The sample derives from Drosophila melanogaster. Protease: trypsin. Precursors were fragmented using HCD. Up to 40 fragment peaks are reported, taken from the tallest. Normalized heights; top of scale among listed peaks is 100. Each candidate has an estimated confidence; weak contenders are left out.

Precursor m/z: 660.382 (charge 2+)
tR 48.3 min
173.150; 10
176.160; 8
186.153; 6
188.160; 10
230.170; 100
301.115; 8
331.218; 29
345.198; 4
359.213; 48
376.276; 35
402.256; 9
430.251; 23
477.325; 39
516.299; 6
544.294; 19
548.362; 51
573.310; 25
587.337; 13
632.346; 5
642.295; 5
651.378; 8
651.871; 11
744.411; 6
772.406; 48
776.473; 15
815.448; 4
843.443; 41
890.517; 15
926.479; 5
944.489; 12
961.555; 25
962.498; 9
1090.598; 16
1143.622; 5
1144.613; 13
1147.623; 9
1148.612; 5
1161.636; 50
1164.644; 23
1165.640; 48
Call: [TMT6plex]-EANDIATK[TMT6plex] (0.99)
Modifications: a TMT 6/10/11-plex tag on the N-terminus and a TMT 6/10/11-plex tag on K8; Formula: C51[13C]8H100N12[15N]2O19; Monoisotopic mass: 1318.7498 Da; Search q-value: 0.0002; Order not shown by the fragments: D4-I5
Fragment matches: 230.17 is intact tag | 301.12 is int(AND) | 331.22 is a1+ | 359.21 is b1+ | 376.28 is y1+ | 402.26 is a2+ | 430.25 is b2+ | 477.33 is y2+ | 516.30 is a3+ | 544.29 is b3+ | 548.36 is y3+ | 642.30 is b4-NH3+ | 651.38 is precursor-H2O++ | 651.87 is precursor-NH3++ | 744.41 is a5+ | 772.41 is b5+ | 776.47 is y5+ | 815.45 is a6+ | 843.44 is b6+ | 890.52 is y6+ | 926.48 is b7-H2O+ | 944.49 is b7+ | 961.56 is y7+